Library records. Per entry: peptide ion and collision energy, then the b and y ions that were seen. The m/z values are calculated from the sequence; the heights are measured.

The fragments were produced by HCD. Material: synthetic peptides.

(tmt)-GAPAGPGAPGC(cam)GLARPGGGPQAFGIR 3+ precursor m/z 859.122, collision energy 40
(120.081 1000) Imm-F;
(175.119 7100) y1;
(287.192 8799) b1;
(288.203 800) y2;
(345.224 1100) y3;
(358.229 10000) b2;
(423.235 3000) y8++;
(455.282 1100) b3;
(492.293 1100) y4;
(526.319 3601) b4;
(528.783 300) y11++;
(563.330 900) y5;
(583.340 7500) b5;
(606.833 300) y12++;
(642.352 300) y13++;
(680.393 200) b6;
(691.389 200) y6;
(698.894 200) y14++;
(727.405 700) y15++;
(737.414 3601) b7;
(760.404 400) b15++;
(788.441 800) y7;
(807.420 500) y16++;
(808.451 4199) b8;
(835.931 400) y17++;
(845.463 700) y8;
(884.457 2600) y18++;
(894.462 400) b19++;
(902.484 700) y9;
(919.976 400) y19++;
(942.989 100) b20++;
(948.487 300) y20++;
(959.506 1100) y10;
(962.526 300) b10;
(997.013 1200) y21++;
(1007.018 400) b21++;
(1025.524 1300) y22++;
(1042.536 200) b22++;
(1056.558 8101) y11;
(1061.042 800) y23++;
(1109.569 2500) y24++;
(1122.556 200) b11;
(1144.581 200) b24++;
(1145.087 500) y25++;
(1179.578 500) b12;
(1201.123 400) b25++;
(1292.662 100) b13;
(1363.699 100) b14

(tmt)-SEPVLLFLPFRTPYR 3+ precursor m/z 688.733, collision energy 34
(175.119 10000) y1;
(317.202 1600) b1;
(346.696 300) y5++;
(435.235 500) y3;
(446.245 5498) b2;
(468.756 2700) y7++;
(525.298 900) y8++;
(536.283 1200) y4;
(543.298 600) b3;
(598.832 700) y9++;
(642.366 5200) b4;
(655.374 700) y10++;
(711.916 600) y11++;
(755.450 7798) b5;
(761.451 300) y12++;
(764.958 1100) b11++;
(809.977 4800) y13++;
(815.482 600) b12++;
(868.534 4900) b6;
(874.498 900) y14++;
(936.505 1801) y7;
(945.540 4800) b14++;
(1015.603 2400) b7;
(1049.589 300) y8;
(1128.687 700) b8

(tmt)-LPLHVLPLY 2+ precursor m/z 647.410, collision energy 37
(182.081 100) y1;
(295.165 900) y2;
(343.254 1600) b1;
(345.729 10000) b4++;
(392.218 2100) y3;
(395.263 2800) b5++;
(440.307 300) b2;
(451.805 700) b6++;
(500.331 100) b7++;
(505.302 400) y4;
(553.391 6401) b3;
(690.450 4199) b4;
(789.518 2700) b5;
(902.602 1400) b6

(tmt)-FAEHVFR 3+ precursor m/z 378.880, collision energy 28
(175.119 2300) y1;
(279.661 4099) y4++;
(322.187 6201) y2;
(357.692 4199) b4++;
(377.239 2400) b1;
(379.701 400) y6++;
(407.226 400) b5++;
(421.256 9702) y3;
(448.276 4399) b2;
(558.315 2100) y4;
(577.318 10000) b3;
(687.357 300) y5;
(714.377 700) b4;
(758.394 500) y6

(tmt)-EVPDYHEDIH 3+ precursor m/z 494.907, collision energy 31
(156.077 3899) y1;
(269.161 2000) y2;
(325.648 1700) y5++;
(359.213 1600) b1;
(384.188 400) y3;
(407.180 1500) y6++;
(458.281 3000) b2;
(485.745 800) b6++;
(513.230 1899) y4;
(550.267 500) b7++;
(555.334 2000) b3;
(607.780 4299) b8++;
(670.361 10000) b4;
(833.424 4399) b5

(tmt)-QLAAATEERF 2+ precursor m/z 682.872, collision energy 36
(166.086 700) y1;
(322.187 4299) y2;
(358.229 10000) b1;
(451.230 7700) y3;
(471.313 4700) b2;
(542.350 5400) b3;
(580.273 200) y4;
(600.333 3000) b9++;
(613.387 4800) b4;
(681.320 700) y5;
(684.424 4500) b5;
(752.357 1000) y6;
(785.472 2400) b6;
(823.394 1500) y7;
(894.432 3000) y8;
(914.514 3000) b7;
(1007.516 3799) y9;
(1043.557 1300) b8

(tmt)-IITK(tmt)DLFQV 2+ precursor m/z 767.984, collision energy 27
(246.145 800) y2;
(343.254 3000) b1;
(393.213 400) y3;
(456.338 1600) b2;
(457.826 1000) b4++;
(506.297 200) y4;
(515.339 9902) b5++;
(557.386 500) b3;
(571.881 2800) b6++;
(596.861 100) y8++;
(645.415 6802) b7++;
(709.445 10000) b8++;
(914.644 200) b4;
(978.582 300) y6;
(1029.671 300) b5;
(1079.630 800) y7;
(1142.755 300) b6;
(1192.714 1400) y8;
(1289.823 400) b7

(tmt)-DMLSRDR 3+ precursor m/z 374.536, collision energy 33
(175.119 5601) y1;
(223.627 200) y3++;
(267.143 300) y4++;
(290.146 1400) y2;
(323.685 400) y5++;
(345.197 6899) b1;
(389.205 10000) y6++;
(416.731 700) b5++;
(474.245 3101) b6++;
(476.238 6299) b2;
(533.279 200) y4;
(589.322 1200) b3;
(676.354 300) b4

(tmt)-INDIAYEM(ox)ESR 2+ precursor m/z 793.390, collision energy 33
(175.119 3101) y1;
(262.151 9702) y2;
(343.254 4900) b1;
(391.194 800) y3;
(457.297 1300) b2;
(538.229 700) y4;
(572.324 10000) b3;
(667.272 100) y5;
(685.408 2000) b4;
(756.445 3201) b5;
(830.335 200) y6;
(901.372 300) y7;
(919.509 1300) b6;
(1014.456 700) y8;
(1048.551 1500) b7;
(1195.587 100) b8;
(1243.526 400) y10;
(1324.629 200) b9

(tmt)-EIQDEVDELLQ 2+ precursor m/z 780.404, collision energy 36
(147.076 8101) y1;
(260.160 4299) y2;
(359.213 2000) b1;
(373.245 100) y3;
(472.297 2400) b2;
(600.355 4500) b3;
(715.382 6201) b4;
(716.383 1000) y6;
(844.425 10000) b5;
(845.425 2000) y7;
(943.493 4099) b6;
(1058.520 6602) b7;
(1187.563 8701) b8;
(1300.647 1700) b9;
(1413.731 200) b10

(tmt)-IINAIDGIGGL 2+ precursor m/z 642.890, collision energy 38
(132.102 2300) y1;
(189.123 1300) y2;
(246.145 1100) y3;
(343.254 1801) b1;
(359.229 200) y4;
(456.338 1600) b2;
(570.381 3799) b3;
(641.418 10000) b4;
(754.502 2100) b5;
(869.529 2700) b6;
(926.551 8101) b7;
(1039.635 500) b8;
(1096.656 200) b9;
(1153.678 100) b10

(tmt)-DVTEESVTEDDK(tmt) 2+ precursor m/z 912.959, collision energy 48
(345.197 10000) b1;
(376.276 3000) y1;
(444.266 2200) b2;
(491.303 1100) y2;
(545.313 1500) b3;
(606.330 300) y3;
(674.356 1600) b4;
(735.372 100) y4;
(803.398 1200) b5;
(836.420 200) y5;
(890.430 600) b6

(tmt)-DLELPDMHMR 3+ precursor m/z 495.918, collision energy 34
(175.119 1400) y1;
(222.113 600) y3++;
(287.633 800) y4++;
(306.159 600) y2;
(345.147 200) y5++;
(345.197 800) b1;
(393.673 2500) y6++;
(443.218 1500) y3;
(458.281 2500) b2;
(574.259 3201) y4;
(587.324 10000) b3;
(689.286 3000) y5;
(700.408 2200) b4;
(786.339 4800) y6;
(912.488 800) b6